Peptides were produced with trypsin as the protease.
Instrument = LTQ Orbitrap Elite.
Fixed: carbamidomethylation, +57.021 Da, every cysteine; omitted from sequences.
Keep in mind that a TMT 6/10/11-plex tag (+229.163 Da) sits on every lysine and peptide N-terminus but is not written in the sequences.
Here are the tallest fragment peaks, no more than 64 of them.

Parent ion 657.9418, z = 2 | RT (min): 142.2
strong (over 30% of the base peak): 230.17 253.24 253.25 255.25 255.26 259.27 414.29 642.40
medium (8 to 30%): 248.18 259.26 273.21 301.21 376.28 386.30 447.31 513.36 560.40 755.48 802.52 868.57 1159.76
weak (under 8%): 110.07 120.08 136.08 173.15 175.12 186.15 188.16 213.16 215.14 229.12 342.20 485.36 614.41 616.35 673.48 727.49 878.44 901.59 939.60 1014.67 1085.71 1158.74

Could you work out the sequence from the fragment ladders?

The neutral mass calculated from the precursor m/z 657.9418 and charge 2+ is 1313.869 Da.

Stepping through the y ions from the C-terminus, beginning from water plus a proton (19.018):
y1 376.28: +357.26 = K(+229.16)
y2 447.31: +71.03 = A
y3 560.40: +113.09 = L/I
y4 673.48: +113.08 = L/I
y5 802.52: +129.04 = E
y6 901.59: +99.07 = V
y7 1014.67: +113.08 = L/I
Final y -> MH+: 300.21 = A with the terminal +229.16

Start at 1.007 (a proton) and follow the b series from the N-terminus:
b1 301.21: +300.20 = A with the terminal +229.16
b2 414.29: +113.08 = L/I
b3 513.36: +99.07 = V
b4 642.40: +129.04 = E
b5 755.48: +113.08 = L/I
b6 868.57: +113.09 = L/I
b7 939.60: +71.03 = A
Difference between MH+ less water and the last b ion: 357.27 = K(+229.16)

The peptide in the match is ALVEILAK, at 1313.869 Da by calculation. The mass differences alone cannot distinguish L from I.

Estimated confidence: 0.99
Marked peaks: {"tag ion": 230.17, "a1": 273.21, "b1": 301.21, "int LVE": 342.20, "y1": 376.28, "a2": 386.30, "b2": 414.29, "y2": 447.31, "a3": 485.36, "b3": 513.36, "y3": 560.40, "a4": 614.41, "b4": 642.40, "y4": 673.48, "a5": 727.49, "b5": 755.48, "y5": 802.52, "b6": 868.57, "y6": 901.59, "b7": 939.60, "y7": 1014.67}